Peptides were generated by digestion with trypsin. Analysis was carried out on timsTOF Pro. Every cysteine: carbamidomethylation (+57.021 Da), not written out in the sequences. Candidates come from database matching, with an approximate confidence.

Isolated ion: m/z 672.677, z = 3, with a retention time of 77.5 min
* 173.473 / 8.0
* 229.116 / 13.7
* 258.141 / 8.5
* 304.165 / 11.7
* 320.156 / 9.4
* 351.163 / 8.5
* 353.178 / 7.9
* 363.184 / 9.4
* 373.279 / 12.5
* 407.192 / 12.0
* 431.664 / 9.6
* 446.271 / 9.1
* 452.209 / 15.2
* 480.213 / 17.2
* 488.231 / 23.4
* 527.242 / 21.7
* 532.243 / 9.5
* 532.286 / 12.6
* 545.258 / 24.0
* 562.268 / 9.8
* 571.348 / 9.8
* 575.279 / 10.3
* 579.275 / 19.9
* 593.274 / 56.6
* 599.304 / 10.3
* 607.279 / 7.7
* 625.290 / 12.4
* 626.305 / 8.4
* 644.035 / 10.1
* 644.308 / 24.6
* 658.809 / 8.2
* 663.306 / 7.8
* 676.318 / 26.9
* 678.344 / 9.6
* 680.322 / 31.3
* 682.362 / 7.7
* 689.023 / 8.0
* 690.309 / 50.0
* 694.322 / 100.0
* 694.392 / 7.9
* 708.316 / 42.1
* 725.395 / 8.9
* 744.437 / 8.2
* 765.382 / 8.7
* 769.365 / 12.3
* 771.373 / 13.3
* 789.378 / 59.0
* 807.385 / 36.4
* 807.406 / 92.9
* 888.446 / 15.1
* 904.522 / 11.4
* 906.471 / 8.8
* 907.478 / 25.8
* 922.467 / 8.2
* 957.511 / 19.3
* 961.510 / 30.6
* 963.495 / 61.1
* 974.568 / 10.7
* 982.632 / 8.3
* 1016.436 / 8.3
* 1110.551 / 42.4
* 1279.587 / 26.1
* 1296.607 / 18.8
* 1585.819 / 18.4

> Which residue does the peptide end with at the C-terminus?
Lysine, symbol K.

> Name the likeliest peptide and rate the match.
EVTGTGYVVFGVITTESEK
Estimated confidence: near certain

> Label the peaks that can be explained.
229.116 = b_2, 258.141 = y_2-18, 304.165 = VFG internal, 320.156 = GYV internal, 363.184 = y_3, 488.231 = b_5, 527.242 = b_6-18, 545.258 = b_6, 593.274 = y_5, 676.318 = y_6-18, 680.322 = a_7, 690.309 = b_7-18, 694.322 = y_6, 708.316 = b_7, 789.378 = b_8-18, 807.385 = b_8, 807.406 = y_7, 888.446 = b_9-18, 963.495 = y_9, 1110.551 = b_11

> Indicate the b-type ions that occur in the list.
b2, b5, b6, b7, b8 and b11.

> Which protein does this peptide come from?
Complement C3 (c3, P98093, Oncorhynchus mykiss), residues 253 to 271 (not unique: other genes encoding it, 3).

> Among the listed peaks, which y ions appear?
y3, y5, y6, y7 and y9.